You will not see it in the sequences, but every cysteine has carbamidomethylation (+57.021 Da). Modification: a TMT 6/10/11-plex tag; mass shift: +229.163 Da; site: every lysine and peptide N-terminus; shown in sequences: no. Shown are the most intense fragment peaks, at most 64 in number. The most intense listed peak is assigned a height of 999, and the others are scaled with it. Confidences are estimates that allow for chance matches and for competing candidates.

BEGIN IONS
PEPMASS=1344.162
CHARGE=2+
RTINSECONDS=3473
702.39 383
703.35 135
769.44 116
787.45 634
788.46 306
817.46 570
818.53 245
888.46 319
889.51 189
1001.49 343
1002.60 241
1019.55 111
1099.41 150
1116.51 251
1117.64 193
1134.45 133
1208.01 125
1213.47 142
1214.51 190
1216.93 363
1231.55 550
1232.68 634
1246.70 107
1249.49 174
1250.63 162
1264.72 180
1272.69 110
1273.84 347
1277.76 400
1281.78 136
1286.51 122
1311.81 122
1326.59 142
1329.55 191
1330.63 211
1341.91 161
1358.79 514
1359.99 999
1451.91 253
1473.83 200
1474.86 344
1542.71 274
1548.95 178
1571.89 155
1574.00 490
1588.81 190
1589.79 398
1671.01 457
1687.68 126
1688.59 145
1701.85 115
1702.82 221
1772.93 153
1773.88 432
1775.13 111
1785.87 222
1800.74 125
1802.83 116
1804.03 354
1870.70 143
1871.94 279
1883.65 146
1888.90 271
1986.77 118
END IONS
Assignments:
m/z 702.39: b2
m/z 703.35: b2 isotope
m/z 769.44: y5-H2O
m/z 787.45: y5
m/z 788.46: y5 isotope
m/z 817.46: b3
m/z 818.53: b3 isotope
m/z 888.46: y6
m/z 889.51: y6 isotope
m/z 1001.49: b5-H3PO4 or y7
m/z 1099.41: b5
m/z 1116.51: b6-H3PO4
m/z 1117.64: b6-H3PO4 isotope
m/z 1214.51: b6
m/z 1231.55: b7-H3PO4
m/z 1329.55: b7
m/z 1358.79: y11
m/z 1473.83: y12
m/z 1588.81: y13
m/z 1701.85: b12-H3PO4
m/z 1772.93: y15-H3PO4
m/z 1802.83: b13-H3PO4
m/z 1870.70: y15
Candidate: KDDS[+79.9663]DDDGGGWITPSNIK 0.99
Modifications: phosphorylation on S4 | Molecular formula: C104[13C]12H183N25[15N]3O42P | Backbone bonds with an ion: 7 of 17 | Species: Homo sapiens | Precursor neutral mass: 2686.309 Da | Order not fixed by the main ion series: K1-D2, S4-D5, G8-I12, P14-K18

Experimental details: The sample is from Homo sapiens. Experimental condition: strain: HEK293T; material: cells; extract: phosphopeptide enrichment (Fe-NTA); fraction: 6. Protease for the digest: trypsin. The instrument was Orbitrap Fusion Lumos, and the fragmentation method was CID. Fragment m/z values are accurate only to about 0.5.